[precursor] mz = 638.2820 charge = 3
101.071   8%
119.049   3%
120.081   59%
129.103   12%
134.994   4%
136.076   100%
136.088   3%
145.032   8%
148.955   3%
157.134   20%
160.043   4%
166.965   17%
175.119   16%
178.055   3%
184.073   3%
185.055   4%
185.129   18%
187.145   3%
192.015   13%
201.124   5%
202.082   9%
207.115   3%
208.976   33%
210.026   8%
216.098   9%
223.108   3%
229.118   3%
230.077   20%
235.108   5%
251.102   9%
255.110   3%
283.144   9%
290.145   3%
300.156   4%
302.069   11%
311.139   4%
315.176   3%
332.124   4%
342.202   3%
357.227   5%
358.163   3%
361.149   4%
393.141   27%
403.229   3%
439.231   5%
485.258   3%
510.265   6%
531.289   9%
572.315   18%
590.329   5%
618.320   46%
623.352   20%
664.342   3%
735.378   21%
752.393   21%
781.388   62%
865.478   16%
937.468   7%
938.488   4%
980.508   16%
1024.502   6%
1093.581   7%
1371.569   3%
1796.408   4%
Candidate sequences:
* NDYFSDFSGVYSQIS[Formyl]R (90%)
Mods: formylation on S15
Monoisotopic mass: 1911.8275 Da
Precursor error: -1.8 ppm
Intensity explained: 55%
Cleavages seen: 10 of 15
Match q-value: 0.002
Observed mass: 1911.824 Da
Residues the ladder does not order: N1-D2, F4-F7, G9-V10
Peak annotations:
101.071   8% = Imm-Q
119.049   3% = unassigned
120.081   59% = Imm-F
129.103   12% = unassigned
134.994   4% = unassigned
136.076   100% = Imm-Y
136.088   3% = unassigned
145.032   8% = unassigned
148.955   3% = unassigned
157.134   20% = unassigned
160.043   4% = unassigned
166.965   17% = unassigned
175.119   16% = y1+
178.055   3% = unassigned
184.073   3% = unassigned
185.055   4% = unassigned
185.129   18% = unassigned
187.145   3% = unassigned
192.015   13% = unassigned
201.124   5% = int(IS[Formyl]-CO)
202.082   9% = a2+
207.115   3% = int(FS-CO)
208.976   33% = unassigned
210.026   8% = unassigned
216.098   9% = int(SQ)
223.108   3% = int(YS-CO)
229.118   3% = int(IS[Formyl])
230.077   20% = b2+
235.108   5% = int(FS)
251.102   9% = int(YS)
255.110   3% = unassigned
283.144   9% = int(YF-CO)
290.145   3% = y2+
300.156   4% = unassigned
302.069   11% = unassigned
311.139   4% = int(YF)
315.176   3% = unassigned
332.124   4% = unassigned
342.202   3% = unassigned
357.227   5% = unassigned
358.163   3% = unassigned
361.149   4% = unassigned
393.141   27% = b3+
403.229   3% = y3+
439.231   5% = unassigned
485.258   3% = unassigned
510.265   6% = unassigned
531.289   9% = y4+
572.315   18% = unassigned
590.329   5% = unassigned
618.320   46% = y5+
623.352   20% = unassigned
664.342   3% = unassigned
735.378   21% = unassigned
752.393   21% = unassigned
781.388   62% = y6+
865.478   16% = unassigned
937.468   7% = y8+
938.488   4% = unassigned
980.508   16% = unassigned
1024.502   6% = y9+
1093.581   7% = unassigned
1371.569   3% = unassigned
1796.408   4% = unassigned

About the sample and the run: Enzyme: trypsin. The mass spectrometer used for acquisition was Q Exactive HF.